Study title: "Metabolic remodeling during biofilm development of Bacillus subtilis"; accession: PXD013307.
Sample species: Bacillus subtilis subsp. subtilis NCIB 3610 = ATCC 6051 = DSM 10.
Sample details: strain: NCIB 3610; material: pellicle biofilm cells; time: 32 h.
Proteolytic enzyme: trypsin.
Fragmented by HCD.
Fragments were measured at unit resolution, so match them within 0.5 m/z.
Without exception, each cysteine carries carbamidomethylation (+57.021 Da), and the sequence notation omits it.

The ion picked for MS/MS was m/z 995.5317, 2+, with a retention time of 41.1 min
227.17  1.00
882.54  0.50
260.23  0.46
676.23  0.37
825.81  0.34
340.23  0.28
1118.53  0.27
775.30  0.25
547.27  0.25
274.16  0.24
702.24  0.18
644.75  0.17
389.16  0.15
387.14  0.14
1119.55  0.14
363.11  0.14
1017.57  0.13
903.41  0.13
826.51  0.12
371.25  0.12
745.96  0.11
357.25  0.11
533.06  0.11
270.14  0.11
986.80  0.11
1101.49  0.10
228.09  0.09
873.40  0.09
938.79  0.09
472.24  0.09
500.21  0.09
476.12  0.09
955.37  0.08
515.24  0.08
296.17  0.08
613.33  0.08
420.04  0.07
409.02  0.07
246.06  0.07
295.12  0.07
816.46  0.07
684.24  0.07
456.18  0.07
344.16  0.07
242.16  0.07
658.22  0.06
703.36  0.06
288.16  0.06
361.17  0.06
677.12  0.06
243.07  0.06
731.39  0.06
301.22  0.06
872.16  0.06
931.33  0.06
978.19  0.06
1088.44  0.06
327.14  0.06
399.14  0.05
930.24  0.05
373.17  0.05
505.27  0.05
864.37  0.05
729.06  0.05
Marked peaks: y2 +LK at 260.23 | y3 +E at 389.16 | y5 +GT at 547.27 | y6 +E at 676.23 | y7 +V at 775.30 | y8 +K at 903.41 | y9 +N at 1017.57 | y10 +T at 1118.53 | y12^2 +GL at 644.75 | y14^2 +SD at 745.96 | y15^2 +C at 825.81 | y16^2 +L at 882.54 | b2 +LL at 227.17 | b3 +L at 340.23 | b4 +C at 500.21 | b6 +SD at 702.24 | y2-H2O at 242.16 | y3-H2O at 371.25 | y6-H2O at 658.22 | y10-NH3 at 1101.49 | y16-H2O^2 at 873.40 | b6-H2O at 684.24 | b9-H2O at 955.37 | a7 at 731.39 | a4 or y4-H2O at 472.24 | y6 iso1 at 677.12 | b6 iso1 at 703.36 | y10 iso1 at 1119.55
Assignment: LLLCSDGLTNKVEGTELK (0.99)
Chemical formula: C85H148N22O30S | Calculated mass: 1989.0452 Da | Explained intensity: 66% | Protein's organism: Bacillus subtilis | Precursor neutral mass: 1989.049 Da